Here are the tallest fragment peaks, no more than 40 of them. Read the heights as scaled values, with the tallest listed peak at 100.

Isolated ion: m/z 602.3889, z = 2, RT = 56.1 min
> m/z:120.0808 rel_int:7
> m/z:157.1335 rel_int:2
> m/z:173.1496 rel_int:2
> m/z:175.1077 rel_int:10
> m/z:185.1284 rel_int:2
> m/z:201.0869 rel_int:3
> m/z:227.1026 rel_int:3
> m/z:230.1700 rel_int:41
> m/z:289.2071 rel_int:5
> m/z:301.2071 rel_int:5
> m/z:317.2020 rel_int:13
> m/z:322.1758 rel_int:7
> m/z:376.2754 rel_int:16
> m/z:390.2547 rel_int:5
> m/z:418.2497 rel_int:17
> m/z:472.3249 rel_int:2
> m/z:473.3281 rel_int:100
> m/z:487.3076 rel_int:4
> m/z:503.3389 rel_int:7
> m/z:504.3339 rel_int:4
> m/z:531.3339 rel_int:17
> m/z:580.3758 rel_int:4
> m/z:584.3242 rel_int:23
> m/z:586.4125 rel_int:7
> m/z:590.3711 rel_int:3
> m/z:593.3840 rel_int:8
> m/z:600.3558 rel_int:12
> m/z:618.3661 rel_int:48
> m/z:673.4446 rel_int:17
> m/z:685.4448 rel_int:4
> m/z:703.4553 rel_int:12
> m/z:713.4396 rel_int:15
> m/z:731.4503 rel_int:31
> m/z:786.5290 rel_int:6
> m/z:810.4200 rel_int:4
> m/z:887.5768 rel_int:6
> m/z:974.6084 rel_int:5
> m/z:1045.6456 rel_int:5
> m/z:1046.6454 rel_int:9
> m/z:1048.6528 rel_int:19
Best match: (+229.16)-STISIPK(+229.16)
Estimated probability: 99%
Modified residues: a TMT 6/10/11-plex tag on the N-terminus and a TMT 6/10/11-plex tag on K7
Formula: C49[13C]8H100N10[15N]2O15
Precursor mass error: -0.6 ppm
Matched intensity: 76%
Bond coverage: 6 of 6
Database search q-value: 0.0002
Precursor neutral mass: 1202.763 Da
Residues whose order the peaks leave open: none
Ions assigned: 473.3281 -> y2+; 618.3661 -> b4+; 230.1700 -> tag ion; 731.4503 -> b5+; 418.2497 -> b2+; 673.4446 -> y4+; 531.3339 -> b3+; 376.2754 -> y1+; 713.4396 -> b5-H2O+; 317.2020 -> b1+; 703.4553 -> a5+; 600.3558 -> b4-H2O+; 593.3840 -> parent-H2O++; 586.4125 -> y3+; 503.3389 -> a3+; 887.5768 -> y6+; 786.5290 -> y5+; 390.2547 -> a2+; 289.2071 -> a1+; 590.3711 -> a4+

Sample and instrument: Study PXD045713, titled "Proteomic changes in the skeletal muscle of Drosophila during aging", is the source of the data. Sample origin: Drosophila melanogaster. Recorded for this sample: run type: fraction series; strain: w1118; material: thorax (skeletal muscle), male; mixed conditions: age 1 week and 8 weeks; fraction: 1. Enzyme used for proteolysis: trypsin. The peptide ions were fragmented by HCD; the mass spectrometer was Orbitrap Fusion.